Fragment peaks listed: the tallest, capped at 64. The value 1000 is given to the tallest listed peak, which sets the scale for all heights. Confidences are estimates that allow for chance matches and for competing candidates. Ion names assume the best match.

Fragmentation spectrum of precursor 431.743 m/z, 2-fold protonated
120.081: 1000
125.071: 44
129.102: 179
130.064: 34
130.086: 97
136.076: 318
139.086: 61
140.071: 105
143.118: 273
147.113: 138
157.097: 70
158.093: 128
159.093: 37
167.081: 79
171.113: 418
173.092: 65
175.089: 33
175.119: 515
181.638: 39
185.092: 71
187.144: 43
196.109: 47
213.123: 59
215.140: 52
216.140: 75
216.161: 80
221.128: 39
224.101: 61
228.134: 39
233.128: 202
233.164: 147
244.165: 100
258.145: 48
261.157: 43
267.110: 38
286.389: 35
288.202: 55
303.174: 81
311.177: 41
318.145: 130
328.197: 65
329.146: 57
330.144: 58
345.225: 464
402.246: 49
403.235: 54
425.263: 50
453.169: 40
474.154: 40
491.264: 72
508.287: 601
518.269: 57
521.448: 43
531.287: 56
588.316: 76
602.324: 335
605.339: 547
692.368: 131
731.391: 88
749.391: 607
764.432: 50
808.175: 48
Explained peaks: 136.076 Y immonium | 143.118 a2 | 157.097 int(SP-CO) | 158.093 y1-NH3 | 167.081 int(SP-H2O) | 171.113 b2 | 175.119 y1 | 185.092 int(SP) | 258.145 b3 | 288.202 y2 | 303.174 y5++ | 318.145 int(PYG) | 328.197 y3-NH3 | 345.225 y3 | 491.264 y4-NH3 | 508.287 y4 | 588.316 y5-NH3 | 605.339 y5 | 692.368 y6 | 731.391 y7-H2O | 749.391 y7
Peptide call: LGSPYGIR
Probability: 0.99
Modified residues: none
Molecular formula: C39H63N11O11
Share of listed intensity explained: 56%
Bond coverage: 7 of 7
Protein: Ribosome maturation factor RimM (rimM, B4EUW5)
Location: 19-26
Neutral mass: 861.471 Da

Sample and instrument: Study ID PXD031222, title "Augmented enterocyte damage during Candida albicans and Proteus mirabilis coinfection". Species listed for the study: Candida albicans and Proteus mirabilis HI4320. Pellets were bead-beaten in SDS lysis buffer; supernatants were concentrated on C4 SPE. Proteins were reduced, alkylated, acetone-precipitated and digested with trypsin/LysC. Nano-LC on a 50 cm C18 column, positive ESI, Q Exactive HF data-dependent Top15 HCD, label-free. Sample details: strain: HI4320; medium: KBM cell culture medium; treatment: none (unconditioned medium); time: 5 h. Proteins were cut into peptides with trypsin. The spectra were recorded on Q Exactive HF.